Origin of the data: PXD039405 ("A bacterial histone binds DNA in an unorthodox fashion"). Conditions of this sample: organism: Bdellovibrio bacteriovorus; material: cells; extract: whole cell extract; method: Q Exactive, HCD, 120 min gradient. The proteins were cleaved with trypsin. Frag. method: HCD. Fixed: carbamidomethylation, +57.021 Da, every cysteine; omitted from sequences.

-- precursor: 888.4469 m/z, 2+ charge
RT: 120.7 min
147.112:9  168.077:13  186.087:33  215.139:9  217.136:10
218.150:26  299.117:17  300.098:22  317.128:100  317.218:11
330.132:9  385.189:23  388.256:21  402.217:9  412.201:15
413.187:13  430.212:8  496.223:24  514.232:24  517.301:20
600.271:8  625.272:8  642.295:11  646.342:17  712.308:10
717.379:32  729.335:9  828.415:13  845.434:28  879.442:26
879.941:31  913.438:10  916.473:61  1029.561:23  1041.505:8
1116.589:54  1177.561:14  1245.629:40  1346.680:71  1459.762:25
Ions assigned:
mz,ion
147.11,y1
218.15,y2
317.22,y3
388.26,y4
517.30,y5
646.34,y6
717.38,y7
845.43,y8
916.47,y9
1029.56,y10
1116.59,y11
1245.63,y12
1346.68,y13
1459.76,y14
186.09,b2
317.13,b3
430.21,b4
828.42,y8-NH3
168.08,b2-H2O
299.12,b3-H2O
300.10,b3-NH3
412.20,b4-H2O
413.19,b4-NH3
514.23,b5-NH3
642.30,b6-H2O
913.44,b9-H2O
1041.51,b10-H2O
402.22,a4
879.44,p-H2O²⁺
879.94,p-NH3²⁺
215.14,int IT
330.13,int AEE
Ranked matches: {"QGMITESLAQAEEAVAK": "confident"}
Molecular formula: C74H126N20O28S | Error: +1.2 ppm | Share of listed intensity explained: 89% | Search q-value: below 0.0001 | Protein: Uncharacterized protein (B9G79_17195, A0A1Z3NCH7) | Residues: 120-136